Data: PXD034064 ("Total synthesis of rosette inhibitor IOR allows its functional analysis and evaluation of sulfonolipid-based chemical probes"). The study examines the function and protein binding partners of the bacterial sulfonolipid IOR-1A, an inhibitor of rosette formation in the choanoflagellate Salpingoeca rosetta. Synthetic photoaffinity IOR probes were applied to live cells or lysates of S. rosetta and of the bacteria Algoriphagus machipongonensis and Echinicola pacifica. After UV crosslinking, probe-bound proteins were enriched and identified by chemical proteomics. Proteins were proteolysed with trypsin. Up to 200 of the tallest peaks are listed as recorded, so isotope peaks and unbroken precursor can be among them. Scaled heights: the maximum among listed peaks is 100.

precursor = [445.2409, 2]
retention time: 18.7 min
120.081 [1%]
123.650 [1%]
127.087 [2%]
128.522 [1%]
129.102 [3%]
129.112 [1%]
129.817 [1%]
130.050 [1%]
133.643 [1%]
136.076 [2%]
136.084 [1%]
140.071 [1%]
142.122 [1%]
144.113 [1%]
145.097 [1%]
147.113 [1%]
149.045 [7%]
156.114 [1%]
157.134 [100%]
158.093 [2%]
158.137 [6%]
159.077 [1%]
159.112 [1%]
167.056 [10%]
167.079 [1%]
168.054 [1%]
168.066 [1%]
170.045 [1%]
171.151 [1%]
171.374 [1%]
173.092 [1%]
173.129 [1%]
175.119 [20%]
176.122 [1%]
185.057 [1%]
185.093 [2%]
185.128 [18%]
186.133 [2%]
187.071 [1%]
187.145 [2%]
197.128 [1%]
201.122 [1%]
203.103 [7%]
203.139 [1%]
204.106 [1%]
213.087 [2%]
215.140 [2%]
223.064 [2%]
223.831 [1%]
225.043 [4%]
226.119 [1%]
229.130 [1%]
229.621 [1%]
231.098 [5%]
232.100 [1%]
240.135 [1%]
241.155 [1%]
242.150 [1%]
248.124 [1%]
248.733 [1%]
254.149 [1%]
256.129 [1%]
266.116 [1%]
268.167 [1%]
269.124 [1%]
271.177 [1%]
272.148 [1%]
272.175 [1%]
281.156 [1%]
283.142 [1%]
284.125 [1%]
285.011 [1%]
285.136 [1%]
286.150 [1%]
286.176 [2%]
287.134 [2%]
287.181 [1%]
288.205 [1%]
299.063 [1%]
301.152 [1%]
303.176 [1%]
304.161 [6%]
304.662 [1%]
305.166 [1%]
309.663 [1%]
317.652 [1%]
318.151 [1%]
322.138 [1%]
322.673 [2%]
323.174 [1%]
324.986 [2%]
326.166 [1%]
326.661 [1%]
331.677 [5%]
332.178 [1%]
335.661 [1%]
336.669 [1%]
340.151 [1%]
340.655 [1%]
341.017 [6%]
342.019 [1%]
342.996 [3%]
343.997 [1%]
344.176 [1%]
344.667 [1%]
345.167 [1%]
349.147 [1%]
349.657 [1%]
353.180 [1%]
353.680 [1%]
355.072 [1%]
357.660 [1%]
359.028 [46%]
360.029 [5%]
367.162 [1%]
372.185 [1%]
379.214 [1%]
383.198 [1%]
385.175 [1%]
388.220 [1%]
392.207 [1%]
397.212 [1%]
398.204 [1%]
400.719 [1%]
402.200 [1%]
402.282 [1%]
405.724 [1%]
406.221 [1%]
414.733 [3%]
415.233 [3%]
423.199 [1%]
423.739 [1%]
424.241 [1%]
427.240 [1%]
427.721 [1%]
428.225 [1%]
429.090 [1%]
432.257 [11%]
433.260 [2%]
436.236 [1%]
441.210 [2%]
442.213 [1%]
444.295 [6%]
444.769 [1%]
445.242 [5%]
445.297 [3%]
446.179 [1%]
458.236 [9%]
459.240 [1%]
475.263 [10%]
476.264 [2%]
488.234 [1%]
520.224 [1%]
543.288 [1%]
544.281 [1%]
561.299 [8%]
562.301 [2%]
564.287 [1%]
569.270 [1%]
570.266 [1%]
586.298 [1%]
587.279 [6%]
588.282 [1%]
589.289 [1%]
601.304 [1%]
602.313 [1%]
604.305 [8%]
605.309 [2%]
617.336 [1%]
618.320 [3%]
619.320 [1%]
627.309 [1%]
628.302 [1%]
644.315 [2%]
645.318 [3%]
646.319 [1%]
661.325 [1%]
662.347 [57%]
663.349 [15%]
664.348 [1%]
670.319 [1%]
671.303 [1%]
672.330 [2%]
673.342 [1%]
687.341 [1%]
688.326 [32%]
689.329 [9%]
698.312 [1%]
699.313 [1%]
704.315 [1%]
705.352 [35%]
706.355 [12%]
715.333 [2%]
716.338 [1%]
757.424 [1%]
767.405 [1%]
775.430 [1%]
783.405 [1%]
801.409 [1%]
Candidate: AITEK[+43.0058]ER (high, 90%)
Modified residues: carbamylation on K5
Calculated mass: 888.4665 Da
Error: +0.8 ppm
Matched intensity: 52%
Precursor neutral mass: 888.467 Da
Ions assigned: 129.112 R immonium | 157.134 a2 | 158.093 y1-NH3 | 158.137 a2 iso1 | 175.119 y1 | 176.122 y1 iso1 | 185.128 b2 | 186.133 b2 iso1 | 187.145 internal IT-CO | 197.128 internal IT-H2O | 203.103 internal TE-CO | 204.106 internal TE-CO iso1 | 213.087 internal TE-H2O | 215.140 internal IT | 231.098 internal TE | 232.100 internal TE iso1 | 268.167 b3-H2O | 283.142 internal EK[+43.0058]-H2O | 286.150 y2-H2O | 286.176 b3 | 287.134 y2-NH3 | 287.181 b3 iso1 | 301.152 internal EK[+43.0058] | 304.161 y2 | 305.166 y2 iso1 | 344.176 y5-H2O(2+) | 344.667 y5-NH3(2+) | 345.167 y5-NH3(2+) iso1 | 353.180 y5(2+) | 353.680 y5(2+) iso1 | 397.212 b4-H2O | 400.719 y6-H2O(2+) | 402.200 internal TEK[+43.0058] | 436.236 parent-H2O(2+) | 445.242 parent(2+) | 458.236 y3-NH3 | 459.240 y3-NH3 iso1 | 475.263 y3 | 476.264 y3 iso1 | 586.298 y4-H2O | 587.279 y4-NH3 | 588.282 y4-NH3 iso1 | 589.289 y4-NH3 iso2 | 604.305 y4 | 605.309 y4 iso1 | 687.341 y5-H2O | 688.326 y5-NH3 | 689.329 y5-NH3 iso1 | 705.352 y5 | 706.355 y5 iso1 | 801.409 y6-NH3